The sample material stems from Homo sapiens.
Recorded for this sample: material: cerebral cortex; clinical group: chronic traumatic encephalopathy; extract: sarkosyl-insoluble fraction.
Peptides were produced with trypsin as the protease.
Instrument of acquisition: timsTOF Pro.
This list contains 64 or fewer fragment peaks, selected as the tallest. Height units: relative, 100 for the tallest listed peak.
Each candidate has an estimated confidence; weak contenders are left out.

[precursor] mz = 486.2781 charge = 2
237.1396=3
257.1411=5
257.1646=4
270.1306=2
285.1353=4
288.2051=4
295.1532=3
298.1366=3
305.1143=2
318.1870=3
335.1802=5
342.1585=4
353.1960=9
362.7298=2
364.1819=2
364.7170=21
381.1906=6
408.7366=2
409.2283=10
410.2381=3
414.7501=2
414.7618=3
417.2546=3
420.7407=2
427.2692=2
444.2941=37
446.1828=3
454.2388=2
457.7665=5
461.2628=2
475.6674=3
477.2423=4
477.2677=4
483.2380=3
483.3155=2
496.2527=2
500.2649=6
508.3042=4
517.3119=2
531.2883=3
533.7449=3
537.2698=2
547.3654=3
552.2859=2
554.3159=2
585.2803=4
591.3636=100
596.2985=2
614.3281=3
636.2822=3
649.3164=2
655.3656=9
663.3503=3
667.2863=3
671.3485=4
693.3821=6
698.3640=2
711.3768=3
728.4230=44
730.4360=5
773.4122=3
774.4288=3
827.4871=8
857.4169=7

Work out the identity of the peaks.
| m/z | ion |
|---|---|
| 444.29 | y4 |
| 591.36 | y5 +F |
| 728.42 | y6 +H |
| 364.72 | y6²⁺ |
| 827.49 | y7 +V |
| 457.77 | y8²⁺ +S |
| 381.19 | b4 |
| 585.28 | b6 +FG |
| 698.36 | b7 +L |
| 257.16 | y2-NH3 |
| 427.27 | y4-NH3 |
| 353.20 | a4 |
| 477.27 | precursor-H2O²⁺ |
| 257.14 | int HF-CO |
| 285.14 | int HF |
| 342.16 | int HFG |
| 417.25 | int FGLV |

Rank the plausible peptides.
GSVHFGLVR (confidence 99%)

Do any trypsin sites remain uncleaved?
No site was missed.

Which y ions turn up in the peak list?
y4, y5, y6, y7 and y8.

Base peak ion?
Ion y5 is the peak at m/z 591.3636: the last 5 residues (FGLVR), charge 1+.